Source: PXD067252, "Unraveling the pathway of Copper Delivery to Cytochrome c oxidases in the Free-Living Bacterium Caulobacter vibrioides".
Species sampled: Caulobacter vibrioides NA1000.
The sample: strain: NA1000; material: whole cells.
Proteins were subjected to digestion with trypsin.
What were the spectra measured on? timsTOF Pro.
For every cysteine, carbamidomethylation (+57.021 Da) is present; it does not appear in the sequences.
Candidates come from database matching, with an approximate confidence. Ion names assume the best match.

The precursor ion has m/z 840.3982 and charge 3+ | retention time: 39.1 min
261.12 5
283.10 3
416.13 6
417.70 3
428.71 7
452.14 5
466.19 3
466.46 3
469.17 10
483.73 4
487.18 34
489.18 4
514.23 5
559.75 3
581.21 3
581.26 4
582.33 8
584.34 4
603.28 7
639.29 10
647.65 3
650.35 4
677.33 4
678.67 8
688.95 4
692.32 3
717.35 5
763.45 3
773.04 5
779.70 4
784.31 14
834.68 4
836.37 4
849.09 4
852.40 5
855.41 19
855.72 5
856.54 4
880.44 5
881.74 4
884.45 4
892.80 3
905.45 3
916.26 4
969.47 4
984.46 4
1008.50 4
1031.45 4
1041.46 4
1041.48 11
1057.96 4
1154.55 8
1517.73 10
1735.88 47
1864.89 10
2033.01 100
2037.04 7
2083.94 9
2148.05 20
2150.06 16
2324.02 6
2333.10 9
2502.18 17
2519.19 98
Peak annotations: y(4)+ = 514.23, y(7)+ = 855.41, y(8)+ = 984.46, y(9)+ = 1041.48, y(10)+ = 1154.55, y(17)+ = 1735.88, y(18)+ = 1864.89, y(20)+ = 2033.01, y(21)+ = 2148.05, y(23)+ = 2333.10, b(5)+ = 487.18, b(8)+ = 784.31, y(8)-H2O++ = 483.73, y(20)-NH3++ = 1008.50, b(5)-H2O+ = 469.17, b(17)-H2O+ = 1517.73, precursor+ = 2519.19
Candidate peptides:
#1 ADGQDPAEPAALSAALGEPMISDHR [good, 90%]
Calculated mass: 2518.1758 Da
Share of listed intensity explained: 63%
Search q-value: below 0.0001
Species: Caulobacter vibrioides
Observed mass: 2518.173 Da
Order taken from the database: A1-D2, G3-Q4, P6-A7, P9-A15, P19-I21, S22-R25